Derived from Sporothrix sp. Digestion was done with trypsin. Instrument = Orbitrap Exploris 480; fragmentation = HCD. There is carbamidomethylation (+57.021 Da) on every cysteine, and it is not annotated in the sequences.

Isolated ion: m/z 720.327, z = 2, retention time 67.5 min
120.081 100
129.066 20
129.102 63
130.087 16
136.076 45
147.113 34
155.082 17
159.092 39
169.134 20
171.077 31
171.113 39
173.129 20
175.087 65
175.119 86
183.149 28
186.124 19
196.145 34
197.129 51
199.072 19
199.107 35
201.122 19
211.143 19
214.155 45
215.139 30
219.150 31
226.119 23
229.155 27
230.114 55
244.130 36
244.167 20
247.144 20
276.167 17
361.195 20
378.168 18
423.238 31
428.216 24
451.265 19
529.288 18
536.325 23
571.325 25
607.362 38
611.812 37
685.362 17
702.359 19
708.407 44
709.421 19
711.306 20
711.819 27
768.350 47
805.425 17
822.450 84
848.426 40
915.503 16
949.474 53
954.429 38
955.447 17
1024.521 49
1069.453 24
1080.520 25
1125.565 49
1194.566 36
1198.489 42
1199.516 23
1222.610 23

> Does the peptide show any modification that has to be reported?
No modification to report.

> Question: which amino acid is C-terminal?
R, that is, arginine.

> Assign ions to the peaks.
136.076 is immonium Y, 159.092 is immonium W, 175.119 is y1, 214.155 is a2, 451.265 is y3, 768.350 is y6, 954.429 is y7, 1069.453 is y8, 1198.489 is y9

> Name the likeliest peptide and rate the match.
QIEDWSDDIYR (firm)

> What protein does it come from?
chitin synthase (CHS3_1, A0ABP0ASA0, Sporothrix eucalyptigena), residues 547 to 557 (not unique: other genes encoding it, 2).

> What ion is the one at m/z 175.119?
The ion y1 accounts for m/z 175.119: the last residue (R), charge 1+.